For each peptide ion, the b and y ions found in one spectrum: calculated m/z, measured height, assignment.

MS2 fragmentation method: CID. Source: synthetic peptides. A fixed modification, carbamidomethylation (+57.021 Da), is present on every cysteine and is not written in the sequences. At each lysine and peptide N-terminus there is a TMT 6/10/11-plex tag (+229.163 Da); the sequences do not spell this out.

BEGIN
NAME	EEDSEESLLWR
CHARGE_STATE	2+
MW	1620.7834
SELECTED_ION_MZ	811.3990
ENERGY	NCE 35
|peak|m/z|rel_int|label|
|:---|:---|:---|:---|
|1|359.213|0.13|b(1)+|
|2|361.198|0.04|y(2)+|
|3|402.224|0.02|y(6)++|
|4|474.282|0.08|y(3)+|
|5|488.255|0.14|b(2)+|
|6|587.366|0.04|y(4)+|
|7|603.282|1.00|b(3)+|
|8|632.296|0.02|y(10)++|
|9|674.398|0.43|y(5)+|
|10|690.314|0.08|b(4)+|
|11|803.441|0.21|y(6)+|
|12|819.357|0.16|b(5)+|
|13|932.484|0.06|y(7)+|
|14|948.400|0.33|b(6)+|
|15|1019.516|0.97|y(8)+|
|16|1035.432|0.13|b(7)+|
|17|1134.543|0.17|y(9)+|
|18|1148.516|0.19|b(8)+|
|19|1261.600|0.30|b(9)+|
|20|1263.585|0.12|y(10)+|
|21|1447.679|0.10|b(10)+|
END

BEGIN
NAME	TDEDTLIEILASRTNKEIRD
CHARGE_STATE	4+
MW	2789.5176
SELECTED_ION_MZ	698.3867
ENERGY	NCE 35
|peak|m/z|rel_int|label|
|:---|:---|:---|:---|
|1|403.230|0.23|y(3)+|
|2|445.269|0.02|y(5)++|
|3|446.245|0.06|b(2)+|
|4|473.602|0.02|y(10)+++|
|5|502.290|0.02|y(6)++|
|6|548.991|0.18|y(12)+++|
|7|552.814|0.03|y(7)++|
|8|575.287|0.03|b(3)+|
|9|592.006|0.06|y(13)+++|
|10|630.865|0.05|y(8)++|
|11|667.395|0.08|y(15)+++|
|12|674.381|0.06|y(9)++|
|13|690.314|0.08|b(4)+|
|14|709.899|0.07|y(10)++|
|15|739.420|0.04|y(17)+++|
|16|753.758|0.07|b(16)+++|
|17|766.441|0.15|y(11)++|
|18|782.434|0.13|y(18)+++|
|19|791.362|0.20|b(5)+|
|20|796.772|1.00|b(17)+++|
|21|820.776|0.08|y(19)+++|
|22|822.983|0.16|y(12)++|
|23|834.467|0.10|b(18)+++|
|24|843.959|0.03|b(13)++|
|25|886.501|0.10|b(19)+++|
|26|887.505|0.27|y(13)++|
|27|889.530|0.04|y(5)+|
|28|904.446|0.24|b(6)+|
|29|944.047|0.15|y(14)++|
|30|1000.589|0.03|y(15)++|
|31|1017.530|0.04|b(7)+|
|32|1051.113|0.02|y(16)++|
|33|1108.626|0.03|y(17)++|
|34|1146.573|0.09|b(8)+|
|35|1173.147|0.02|y(18)++|
|36|1230.661|0.01|y(19)++|
|37|1259.657|0.01|b(9)+|
END

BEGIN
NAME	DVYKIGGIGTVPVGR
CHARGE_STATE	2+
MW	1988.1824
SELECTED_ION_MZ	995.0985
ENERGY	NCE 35
|peak|m/z|rel_int|label|
|:---|:---|:---|:---|
|1|345.197|0.06|b(1)+|
|2|428.262|0.13|y(4)+|
|3|444.266|0.04|b(2)+|
|4|527.330|0.03|y(5)+|
|5|596.361|0.02|b(7)++|
|6|607.329|0.03|b(3)+|
|7|628.378|0.01|y(6)+|
|8|652.903|0.03|b(8)++|
|9|681.413|0.03|b(9)++|
|10|685.399|0.08|y(7)+|
|11|691.938|0.06|y(12)++|
|12|731.937|0.08|b(10)++|
|13|773.469|0.08|y(13)++|
|14|781.471|0.09|b(11)++|
|15|798.483|0.02|y(8)+|
|16|823.004|1.00|y(14)++|
|17|855.505|0.05|y(9)+|
|18|879.532|0.04|b(13)++|
|19|908.043|0.05|b(14)++|
|20|912.526|0.25|y(10)+|
|21|964.587|0.21|b(4)+|
|22|1025.610|0.13|y(11)+|
|23|1077.671|0.11|b(5)+|
|24|1134.692|0.04|b(6)+|
|25|1191.714|0.05|b(7)+|
|26|1304.798|0.07|b(8)+|
|27|1361.819|0.02|b(9)+|
|28|1382.868|0.05|y(12)+|
|29|1462.867|0.04|b(10)+|
|30|1545.931|0.06|y(13)+|
|31|1561.935|0.08|b(11)+|
|32|1645.000|0.03|y(14)+|
|33|1815.078|0.03|b(14)+|
END

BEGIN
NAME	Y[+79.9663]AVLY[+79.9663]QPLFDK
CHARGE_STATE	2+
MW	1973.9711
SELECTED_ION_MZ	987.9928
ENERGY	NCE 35
|peak|m/z|rel_int|label|
|:---|:---|:---|:---|
|1|376.276|0.78|y(1)+|
|2|473.200|0.31|b(1)+|
|3|488.787|0.02|y(6)++|
|4|491.303|0.18|y(2)+|
|5|544.237|0.22|b(2)+|
|6|638.371|0.43|y(3)+|
|7|643.305|0.39|b(3)+|
|8|666.844|0.02|y(8)++|
|9|716.378|0.04|y(9)++|
|10|751.455|0.07|y(4)+|
|11|756.389|0.34|b(4)+|
|12|848.508|1.00|y(5)+|
|13|976.567|0.14|y(6)+|
|14|999.419|0.26|b(5)+|
|15|1127.478|0.81|b(6)+|
|16|1219.596|0.26|y(7)+|
|17|1224.531|0.03|b(7)+|
|18|1332.680|0.29|y(8)+|
|19|1337.615|0.36|b(8)+|
|20|1431.749|0.15|y(9)+|
|21|1484.683|0.15|b(9)+|
|22|1502.786|0.14|y(10)+|
|23|1599.710|0.42|b(10)+|
END

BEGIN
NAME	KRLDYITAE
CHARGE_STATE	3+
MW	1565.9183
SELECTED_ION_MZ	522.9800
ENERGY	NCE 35
|peak|m/z|rel_int|label|
|:---|:---|:---|:---|
|1|148.060|0.02|y(1)+|
|2|219.098|0.11|y(2)+|
|3|320.145|0.04|y(3)+|
|4|372.268|0.01|b(2)++|
|5|433.229|0.01|y(4)+|
|6|486.324|0.47|b(4)++|
|7|567.855|0.20|b(5)++|
|8|596.293|0.05|y(5)+|
|9|624.397|0.57|b(6)++|
|10|674.921|0.88|b(7)++|
|11|710.440|1.00|b(8)++|
|12|711.320|0.27|y(6)+|
END

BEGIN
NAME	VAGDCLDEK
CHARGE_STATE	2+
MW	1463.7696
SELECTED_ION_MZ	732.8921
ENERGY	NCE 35
|peak|m/z|rel_int|label|
|:---|:---|:---|:---|
|1|329.239|0.23|b(1)+|
|2|376.276|0.22|y(1)+|
|3|400.276|0.12|b(2)+|
|4|457.297|0.04|b(3)+|
|5|504.747|0.02|y(6)++|
|6|505.318|1.00|y(2)+|
|7|572.324|0.72|b(4)+|
|8|620.345|0.11|y(3)+|
|9|845.439|0.06|b(6)+|
|10|893.460|0.57|y(5)+|
|11|960.466|0.94|b(7)+|
|12|1008.487|0.07|y(6)+|
|13|1065.508|0.20|y(7)+|
|14|1089.508|0.16|b(8)+|
|15|1136.546|0.38|y(8)+|
END